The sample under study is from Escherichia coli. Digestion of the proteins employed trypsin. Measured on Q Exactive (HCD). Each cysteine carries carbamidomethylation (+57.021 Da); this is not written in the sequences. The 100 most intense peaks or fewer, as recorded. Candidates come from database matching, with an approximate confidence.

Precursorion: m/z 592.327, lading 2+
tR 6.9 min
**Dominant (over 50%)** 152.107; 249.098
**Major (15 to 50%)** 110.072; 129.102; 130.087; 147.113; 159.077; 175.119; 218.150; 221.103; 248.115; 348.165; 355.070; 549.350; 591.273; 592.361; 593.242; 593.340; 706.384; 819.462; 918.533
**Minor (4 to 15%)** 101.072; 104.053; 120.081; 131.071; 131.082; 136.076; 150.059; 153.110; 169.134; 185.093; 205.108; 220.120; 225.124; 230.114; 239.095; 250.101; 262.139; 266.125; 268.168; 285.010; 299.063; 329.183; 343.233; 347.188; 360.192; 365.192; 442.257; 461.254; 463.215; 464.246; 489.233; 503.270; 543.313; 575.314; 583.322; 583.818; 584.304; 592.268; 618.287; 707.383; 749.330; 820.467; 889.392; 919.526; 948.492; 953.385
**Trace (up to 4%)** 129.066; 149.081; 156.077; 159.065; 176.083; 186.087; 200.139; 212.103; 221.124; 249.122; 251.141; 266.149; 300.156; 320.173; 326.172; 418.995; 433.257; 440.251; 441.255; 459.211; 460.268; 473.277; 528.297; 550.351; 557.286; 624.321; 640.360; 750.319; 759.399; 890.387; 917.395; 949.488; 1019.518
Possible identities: {"QHVIYK[Crotonyl]EAK": "very high, 99%"}
Modified residues: crotonylation on K6; Calculated monoisotopic mass: 1182.6397 Da; Matched intensity: 40%; Backbone bonds with an ion: 8 of 8; Stretches of unproven order: none
Peaks accounted for: y1 at 147.11, y2 at 218.15, y3 at 347.19, y4 at 543.31, y5 at 706.38, y6 at 819.46, y7 at 918.53, y8^2+ at 528.30, b2 at 266.13, b3 at 365.19, y1-H2O at 129.10, y1-NH3 at 130.09, y2-H2O at 200.14, y3-H2O at 329.18, b2-H2O at 248.12, b2-NH3 at 249.10, b3-NH3 at 348.17, b4-H2O at 460.27, b4-NH3 at 461.25, b5-NH3 at 624.32, b7-H2O at 948.49, a1 at 101.07, precursor-H2O^2+ at 583.32, internal IYK[Crotonyl] at 473.28, internal YK[Crotonyl]E at 489.23, immonium H at 110.07, immonium Y at 136.08, b2-NH3 13C at 250.10, precursor-H2O^2+ 13C at 583.82, y5 13C at 707.38, y6 13C at 820.47, b7-H2O 13C at 949.49